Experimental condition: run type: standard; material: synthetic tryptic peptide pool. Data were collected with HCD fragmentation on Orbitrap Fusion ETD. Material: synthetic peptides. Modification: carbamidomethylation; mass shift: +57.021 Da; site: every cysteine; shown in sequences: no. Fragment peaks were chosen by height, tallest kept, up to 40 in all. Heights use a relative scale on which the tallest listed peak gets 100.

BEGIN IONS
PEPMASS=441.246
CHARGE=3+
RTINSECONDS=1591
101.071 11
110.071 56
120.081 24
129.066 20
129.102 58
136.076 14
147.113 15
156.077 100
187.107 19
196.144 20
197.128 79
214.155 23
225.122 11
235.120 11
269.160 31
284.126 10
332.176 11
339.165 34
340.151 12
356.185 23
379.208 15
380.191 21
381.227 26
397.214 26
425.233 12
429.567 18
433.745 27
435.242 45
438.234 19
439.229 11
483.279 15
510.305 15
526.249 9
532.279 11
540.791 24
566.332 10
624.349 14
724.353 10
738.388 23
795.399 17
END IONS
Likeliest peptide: QIDVKNNLQIH (prob. 0.99)
Chemical formula: C57H96N18O18; Calculated mass: 1320.7150 Da; Matched intensity: 59%; Termini: one end was not made by the enzyme; Residues whose order the peaks leave open: Q1-I2, L8-Q9
Fragment ions: 101.071: a1, 110.071: immonium H, 156.077: y1, 214.155: a2, 225.122: b2-NH3, 269.160: y2, 339.165: b3-H2O, 340.151: b3-NH3, 379.208: y3-H2O, 380.191: y3-NH3, 425.233: y7-NH3++, 433.745: y7++, 435.242: prec-H2O+++, 438.234: b4-H2O, 439.229: b4-H2O isotope, 483.279: y8++, 510.305: y4, 532.279: y9-NH3++, 540.791: y9++, 566.332: b5-H2O, 624.349: y5, 738.388: y6, 795.399: b7-NH3